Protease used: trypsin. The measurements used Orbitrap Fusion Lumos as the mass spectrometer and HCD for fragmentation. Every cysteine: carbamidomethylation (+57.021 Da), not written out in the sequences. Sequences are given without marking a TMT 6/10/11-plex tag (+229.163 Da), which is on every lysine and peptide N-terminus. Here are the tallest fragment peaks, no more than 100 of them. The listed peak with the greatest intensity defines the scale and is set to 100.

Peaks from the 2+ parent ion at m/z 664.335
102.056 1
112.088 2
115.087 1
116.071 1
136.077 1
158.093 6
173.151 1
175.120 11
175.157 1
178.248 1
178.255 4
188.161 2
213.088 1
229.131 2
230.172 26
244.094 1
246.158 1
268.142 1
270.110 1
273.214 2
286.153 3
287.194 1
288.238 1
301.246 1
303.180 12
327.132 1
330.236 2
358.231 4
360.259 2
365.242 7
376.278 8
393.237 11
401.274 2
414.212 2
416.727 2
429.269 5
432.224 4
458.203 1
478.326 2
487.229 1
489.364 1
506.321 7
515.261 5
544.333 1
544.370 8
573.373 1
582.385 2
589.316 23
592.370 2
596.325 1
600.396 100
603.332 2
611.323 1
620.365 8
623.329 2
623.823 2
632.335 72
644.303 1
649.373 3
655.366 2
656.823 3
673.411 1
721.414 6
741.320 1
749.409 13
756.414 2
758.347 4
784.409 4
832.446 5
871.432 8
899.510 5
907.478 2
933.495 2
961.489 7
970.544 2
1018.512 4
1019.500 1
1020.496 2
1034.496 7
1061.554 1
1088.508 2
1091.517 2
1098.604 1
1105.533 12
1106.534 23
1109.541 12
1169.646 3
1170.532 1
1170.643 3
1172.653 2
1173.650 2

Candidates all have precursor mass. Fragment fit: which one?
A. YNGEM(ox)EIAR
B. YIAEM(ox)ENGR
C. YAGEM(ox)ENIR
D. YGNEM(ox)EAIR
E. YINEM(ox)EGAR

Best fit: E
b and y ions with a match: 3 for A, 3 for B, 2 for C, 2 for D and 8 for E.

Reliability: confident, 99%
Peak identities: 632.34 parent-CH4SO++ | 230.17 whole tag | 749.41 b4 | 303.18 y3 | 393.24 b1 | 175.12 y1 | 620.37 b3 | 871.43 y8-CH4SO | 506.32 b2 | 961.49 b6-CH4SO | 365.24 a1 | 158.09 y1-NH3 | 721.41 a4 | 515.26 y5-CH4SO | 832.45 b5-CH4SO | 1018.51 b7-CH4SO | 758.35 y7-CH4SO | 432.22 y4 | 286.15 y3-NH3 | 478.33 a2 | 592.37 a3 | 414.21 y4-H2O | 229.13 y2-NH3 | 112.09 R-NH3 immonium | 136.08 Y immonium | 102.06 E immonium | 246.16 y2 | 644.30 y6-CH4SO